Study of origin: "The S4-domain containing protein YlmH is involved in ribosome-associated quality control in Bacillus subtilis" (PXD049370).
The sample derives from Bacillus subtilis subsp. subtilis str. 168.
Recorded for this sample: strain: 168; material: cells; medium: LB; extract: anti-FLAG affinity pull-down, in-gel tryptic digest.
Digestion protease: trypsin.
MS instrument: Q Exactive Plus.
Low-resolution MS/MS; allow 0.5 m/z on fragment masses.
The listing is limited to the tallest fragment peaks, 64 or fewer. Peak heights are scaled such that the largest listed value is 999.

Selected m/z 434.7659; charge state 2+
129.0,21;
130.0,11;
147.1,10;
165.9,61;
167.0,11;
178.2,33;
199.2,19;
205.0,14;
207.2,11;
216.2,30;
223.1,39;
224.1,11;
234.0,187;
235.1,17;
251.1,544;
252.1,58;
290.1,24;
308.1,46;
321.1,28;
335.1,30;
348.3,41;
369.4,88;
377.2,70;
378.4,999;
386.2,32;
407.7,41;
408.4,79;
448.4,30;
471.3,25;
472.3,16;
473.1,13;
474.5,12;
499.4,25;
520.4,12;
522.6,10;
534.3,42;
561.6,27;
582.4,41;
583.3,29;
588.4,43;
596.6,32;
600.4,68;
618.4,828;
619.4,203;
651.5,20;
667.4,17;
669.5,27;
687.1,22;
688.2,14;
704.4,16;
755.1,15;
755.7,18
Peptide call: IHGILTSK [0.99]
Mods: none
Elemental formula: C39H69N11O11
Share of listed intensity explained: 76%
Backbone bonds with an ion: 7 of 7
Protein match: Uncharacterized protein YtoI (ytoI, O34921)
Protein positions: 234-241
Species: Bacillus subtilis
Neutral mass: 867.517 Da
Peak assignments:
129.0,21 y1-H2O;
130.0,11 ?;
147.1,10 y1;
165.9,61 ?;
167.0,11 ?;
178.2,33 ?;
199.2,19 ?;
205.0,14 ?;
207.2,11 ?;
216.2,30 ?;
223.1,39 a2;
224.1,11 ?;
234.0,187 y2;
235.1,17 ?;
251.1,544 b2;
252.1,58 ?;
290.1,24 b3-H2O;
308.1,46 b3;
321.1,28 ?;
335.1,30 y3;
348.3,41 ?;
369.4,88 y7-H2O²⁺;
377.2,70 ?;
378.4,999 y7²⁺;
386.2,32 ?;
407.7,41 ?;
408.4,79 ?;
448.4,30 y4;
471.3,25 ?;
472.3,16 ?;
473.1,13 ?;
474.5,12 ?;
499.4,25 ?;
520.4,12 ?;
522.6,10 ?;
534.3,42 b5;
561.6,27 ?;
582.4,41 ?;
583.3,29 ?;
588.4,43 ?;
596.6,32 ?;
600.4,68 y6-H2O;
618.4,828 y6;
619.4,203 y6 M+1;
651.5,20 ?;
667.4,17 ?;
669.5,27 ?;
687.1,22 ?;
688.2,14 ?;
704.4,16 ?;
755.1,15 ?;
755.7,18 ?